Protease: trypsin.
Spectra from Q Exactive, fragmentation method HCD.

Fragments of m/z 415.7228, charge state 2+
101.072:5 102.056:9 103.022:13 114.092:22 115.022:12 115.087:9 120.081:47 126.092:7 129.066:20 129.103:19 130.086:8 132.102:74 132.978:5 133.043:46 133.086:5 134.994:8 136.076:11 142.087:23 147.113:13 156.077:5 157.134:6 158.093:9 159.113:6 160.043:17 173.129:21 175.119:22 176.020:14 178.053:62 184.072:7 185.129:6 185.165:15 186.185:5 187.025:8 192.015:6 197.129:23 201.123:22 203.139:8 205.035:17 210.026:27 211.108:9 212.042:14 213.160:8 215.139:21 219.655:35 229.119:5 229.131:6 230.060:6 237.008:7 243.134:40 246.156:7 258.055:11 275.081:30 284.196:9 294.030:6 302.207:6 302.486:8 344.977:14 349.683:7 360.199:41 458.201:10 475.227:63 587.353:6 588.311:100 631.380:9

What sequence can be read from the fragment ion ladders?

The precursor appears at m/z 415.7228 with charge 2+; its neutral mass is 829.431 Da.

y ladder (C-terminus first), start = water + proton (19.018):
y1 175.119: +156.101 = R
y2 246.156: +71.037 = A
y3 360.199: +114.043 = N
y4 475.227: +115.028 = D
y5 588.311: +113.084 = L/I
From the final y ion to the whole peptide (MH+): 242.13 = a gap consistent with E + L/I, or K + N

Together the steps give [gap 242.13]LDNAR, with each open stretch written as its mass. L stands for leucine or isoleucine, which have the same mass.

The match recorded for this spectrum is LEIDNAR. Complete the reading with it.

Gap 242.13 -> LE (242.127)
The peptide's calculated mass is 829.429 Da.

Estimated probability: 99%
Peak identities: 175.119 y1 | 246.156 y2 | 360.199 y3 | 475.227 y4 | 588.311 y5 | 243.134 b2 | 158.093 y1-NH3 | 229.131 y2-NH3 | 458.201 y4-NH3 | 215.139 a2 | 102.056 immonium E